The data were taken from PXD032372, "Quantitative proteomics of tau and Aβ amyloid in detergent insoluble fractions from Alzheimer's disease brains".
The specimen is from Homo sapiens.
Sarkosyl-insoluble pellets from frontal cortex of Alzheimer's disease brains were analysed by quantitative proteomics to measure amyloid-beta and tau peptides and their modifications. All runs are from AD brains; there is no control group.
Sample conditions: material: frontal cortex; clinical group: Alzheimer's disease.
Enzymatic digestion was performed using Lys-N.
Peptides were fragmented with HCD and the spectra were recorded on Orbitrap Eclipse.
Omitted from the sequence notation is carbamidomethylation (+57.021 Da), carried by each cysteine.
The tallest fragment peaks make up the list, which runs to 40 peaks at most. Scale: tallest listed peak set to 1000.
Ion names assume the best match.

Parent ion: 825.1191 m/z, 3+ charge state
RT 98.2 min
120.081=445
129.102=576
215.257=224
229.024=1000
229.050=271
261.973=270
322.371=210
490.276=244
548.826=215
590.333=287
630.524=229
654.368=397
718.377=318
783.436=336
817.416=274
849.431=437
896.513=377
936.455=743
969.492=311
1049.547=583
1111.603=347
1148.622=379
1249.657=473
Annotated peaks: 590.333: y_5+; 718.377: y_6+ +Q; 849.431: y_7+ +M; 936.455: y_8+ +S; 1049.547: y_9+ +L; 1148.622: y_10+ +V; 1249.657: y_11+ +T; 783.436: b_7+; 896.513: b_8+ +L; 1111.603: b_10+ +TN; 490.276: b_9-H2O++; 654.368: b_12-H2O++
Possible identities:
  KLQNLDALTNLTVLSMQSNRLT: 90%
Chemical formula: C105H185N31O35S; Monoisotopic mass: 2472.3370 Da; Bonds covered: 10 of 21; Observed mass: 2472.335 Da